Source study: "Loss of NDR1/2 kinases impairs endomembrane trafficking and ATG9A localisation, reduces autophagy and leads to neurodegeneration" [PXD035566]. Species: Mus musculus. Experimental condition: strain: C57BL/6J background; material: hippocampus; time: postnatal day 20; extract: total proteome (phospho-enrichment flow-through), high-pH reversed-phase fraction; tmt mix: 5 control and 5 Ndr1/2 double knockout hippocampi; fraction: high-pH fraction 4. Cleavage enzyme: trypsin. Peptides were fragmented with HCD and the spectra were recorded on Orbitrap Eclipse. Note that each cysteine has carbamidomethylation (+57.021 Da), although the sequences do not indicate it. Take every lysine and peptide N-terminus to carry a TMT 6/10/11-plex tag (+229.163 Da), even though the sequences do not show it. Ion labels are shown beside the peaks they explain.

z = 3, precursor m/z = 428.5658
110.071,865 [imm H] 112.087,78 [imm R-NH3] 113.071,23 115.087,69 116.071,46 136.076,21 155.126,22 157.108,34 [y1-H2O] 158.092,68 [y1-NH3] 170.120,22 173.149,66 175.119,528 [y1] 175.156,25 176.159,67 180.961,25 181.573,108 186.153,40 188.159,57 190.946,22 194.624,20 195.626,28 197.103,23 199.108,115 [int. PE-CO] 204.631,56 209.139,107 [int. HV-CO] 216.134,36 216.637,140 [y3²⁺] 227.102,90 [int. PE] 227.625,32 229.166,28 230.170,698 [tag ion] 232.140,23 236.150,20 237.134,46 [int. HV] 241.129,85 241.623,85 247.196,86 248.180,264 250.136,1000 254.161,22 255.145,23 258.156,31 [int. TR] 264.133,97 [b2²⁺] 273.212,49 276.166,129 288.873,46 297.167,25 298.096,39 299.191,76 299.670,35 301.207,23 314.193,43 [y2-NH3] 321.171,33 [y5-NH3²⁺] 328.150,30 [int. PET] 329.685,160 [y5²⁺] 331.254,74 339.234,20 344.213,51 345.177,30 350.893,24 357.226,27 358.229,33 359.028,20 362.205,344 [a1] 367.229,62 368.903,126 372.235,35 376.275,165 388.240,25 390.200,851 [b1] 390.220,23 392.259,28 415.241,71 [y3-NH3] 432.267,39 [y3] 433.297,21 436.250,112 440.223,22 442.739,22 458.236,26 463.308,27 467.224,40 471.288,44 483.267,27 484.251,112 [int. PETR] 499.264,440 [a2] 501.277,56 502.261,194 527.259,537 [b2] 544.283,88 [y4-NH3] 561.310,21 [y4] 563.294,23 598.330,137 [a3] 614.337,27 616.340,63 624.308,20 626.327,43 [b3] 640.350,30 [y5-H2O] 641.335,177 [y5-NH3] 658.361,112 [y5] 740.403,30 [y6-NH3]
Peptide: CHVPETRR
How sure: 99%
Monoisotopic mass: 1282.6767 Da; Error: -0.9 ppm; Intensity explained: 59%; From protein: Thimet oligopeptidase (Thop1, Q8C1A5); Residues: 231-238; Organism: Mus musculus; Observed mass: 1282.676 Da; Order taken from the database: T6-R7